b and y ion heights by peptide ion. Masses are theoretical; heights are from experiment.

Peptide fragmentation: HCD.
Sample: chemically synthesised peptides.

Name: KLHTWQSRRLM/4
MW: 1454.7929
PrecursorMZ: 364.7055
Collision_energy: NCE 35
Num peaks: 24
150.058 13 y1
190.126 5 b3 2+
210.125 1 y3 2+
240.650 1 b4 2+
242.186 3 b2
263.142 3 y2
264.150 1 y6 3+
288.176 2 y4 2+
326.176 1 y7 3+
331.692 13 y5 2+
333.690 2 b5 2+
346.526 1 b8 3+
359.859 3 y8 3+
379.245 5 b3
395.721 78 y6 2+
405.545 54 y9 3+
419.243 6 y3
441.235 2 b7 2+
443.240 13 y10 3+
488.761 93 y7 2+
519.286 1 b8 2+
539.285 100 y8 2+
607.814 17 y9 2+
662.377 1 y5

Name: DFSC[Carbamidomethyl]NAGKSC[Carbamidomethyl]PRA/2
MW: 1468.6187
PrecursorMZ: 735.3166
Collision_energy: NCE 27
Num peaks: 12
263.103 27 b2
343.209 32 y3
503.239 25 y4
560.753 79 y10 2+
590.271 67 y5
604.269 100 y11 2+
677.803 84 y12 2+
690.793 60 b12 2+
695.245 26 b6
775.388 75 y7
846.425 50 y8
960.468 34 y9

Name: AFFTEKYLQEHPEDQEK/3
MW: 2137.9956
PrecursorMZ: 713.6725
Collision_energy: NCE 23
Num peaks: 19
147.113 9 y1
219.113 31 b2
366.181 7 b3
404.214 24 y3
441.701 25 y7 2+
519.241 7 y4
626.794 17 y10 2+
697.841 73 b11 2+
708.326 100 y11 2+
745.336 79 y6
772.373 46 y12 2+
836.894 42 y13 2+
868.402 31 b14 2+
887.418 60 y14 2+
887.430 60 b7
932.431 7 b15 2+
960.952 77 y15 2+
996.952 32 b16 2+
1257.615 11 b10

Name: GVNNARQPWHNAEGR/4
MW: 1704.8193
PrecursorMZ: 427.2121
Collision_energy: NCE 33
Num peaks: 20
157.097 20 b2
175.119 23 y1
181.095 2 y3 2+
232.140 31 y2
342.165 34 y6 2+
361.183 12 y3
432.220 32 y4
435.204 3 y7 2+
441.222 4 y11 3+
479.236 11 y12 3+
483.731 10 y8 2+
517.250 48 y13 3+
546.263 100 y5
547.760 3 y9 2+
625.810 5 y10 2+
661.329 17 y11 2+
683.322 56 y6
718.351 11 y12 2+
869.401 8 y7
966.454 5 y8

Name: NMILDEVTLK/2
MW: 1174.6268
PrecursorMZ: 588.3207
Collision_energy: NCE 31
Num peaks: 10
147.113 64 y1
246.091 57 b2
260.197 26 y2
359.175 32 b3
361.245 11 y3
589.356 7 y5
704.383 43 y6
817.467 100 y7
930.551 55 y8
1061.591 29 y9

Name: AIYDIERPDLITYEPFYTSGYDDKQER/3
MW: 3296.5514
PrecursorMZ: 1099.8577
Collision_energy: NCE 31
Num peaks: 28
175.119 33 y1
185.128 26 b2
463.219 22 b4
477.220 6 y7 2+
537.267 6 b9 2+
549.247 8 y9 2+
560.315 79 y4
593.809 7 b10 2+
675.342 60 y5
681.302 31 y11 2+
700.875 11 b12 2+
754.836 6 y12 2+
790.369 27 y6
803.363 88 y13 2+
861.446 29 b7
953.432 20 y7
1010.454 75 y8
1073.526 45 b9
1097.486 75 y9
1101.044 9 b18 2+
1186.610 58 b10
1198.533 100 y10
1299.694 48 b11
1361.597 52 y11
1400.742 23 b12
1563.805 9 b13
1605.718 54 y13
1692.848 41 b14

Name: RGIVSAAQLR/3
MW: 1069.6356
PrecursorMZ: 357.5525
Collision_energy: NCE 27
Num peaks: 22
144.605 1 y2 2+
175.119 17 y1
208.634 2 y3 2+
213.645 1 b4 2+
214.130 3 b2
244.153 5 y4 2+
257.161 3 b5 2+
279.672 2 y5 2+
288.203 25 y2
292.679 1 b6 2+
323.188 1 y6 2+
327.214 85 b3
416.262 63 y3
426.282 55 b4
487.299 100 y4
513.314 38 b5
558.336 45 y5
584.352 35 b6
645.368 45 y6
655.389 5 b7
744.436 1 y7
783.447 1 b8